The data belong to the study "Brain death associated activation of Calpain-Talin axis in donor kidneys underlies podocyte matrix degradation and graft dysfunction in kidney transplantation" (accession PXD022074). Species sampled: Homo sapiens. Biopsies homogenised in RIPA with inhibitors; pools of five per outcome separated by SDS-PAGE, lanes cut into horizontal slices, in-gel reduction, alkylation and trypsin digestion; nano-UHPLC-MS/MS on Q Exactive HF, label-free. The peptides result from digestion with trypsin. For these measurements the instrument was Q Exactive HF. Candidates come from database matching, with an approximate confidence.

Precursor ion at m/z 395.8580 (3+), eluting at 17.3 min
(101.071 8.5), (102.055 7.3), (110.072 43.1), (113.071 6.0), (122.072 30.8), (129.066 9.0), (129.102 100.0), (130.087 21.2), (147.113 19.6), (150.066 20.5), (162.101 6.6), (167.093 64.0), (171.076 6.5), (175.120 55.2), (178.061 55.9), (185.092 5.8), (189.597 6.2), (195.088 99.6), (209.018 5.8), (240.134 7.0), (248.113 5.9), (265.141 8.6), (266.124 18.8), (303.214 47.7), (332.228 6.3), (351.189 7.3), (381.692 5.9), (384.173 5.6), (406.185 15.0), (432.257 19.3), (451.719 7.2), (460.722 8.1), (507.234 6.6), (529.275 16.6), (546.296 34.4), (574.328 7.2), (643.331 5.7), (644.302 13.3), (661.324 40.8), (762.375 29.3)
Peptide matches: {"GHAGTTDNEKR": "99%"}
Mods: none
Molecular formula: C46H76N18O19
Calculated mass: 1184.5534 Da
Mass error: -1.0 ppm
Explained intensity: 64%
Cleavages seen: 8 of 10
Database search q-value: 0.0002
Assigned peaks: {"internal-AG-CO": 101.071, "Imm-E": 102.055, "Imm-H": 110.072, "internal-AG": 129.066, "a2+": 167.093, "y1+": 175.120, "b2+": 195.088, "b3-H2O+": 248.113, "y4-NH3++": 265.141, "b3+": 266.124, "y2+": 303.214, "y6++": 381.692, "b5-H2O+": 406.185, "y3+": 432.257, "y8-H2O++": 451.719, "y8++": 460.722, "b6-H2O+": 507.234, "y4-NH3+": 529.275, "y4+": 546.296, "y5-NH3+": 644.302, "y5+": 661.324, "y6+": 762.375}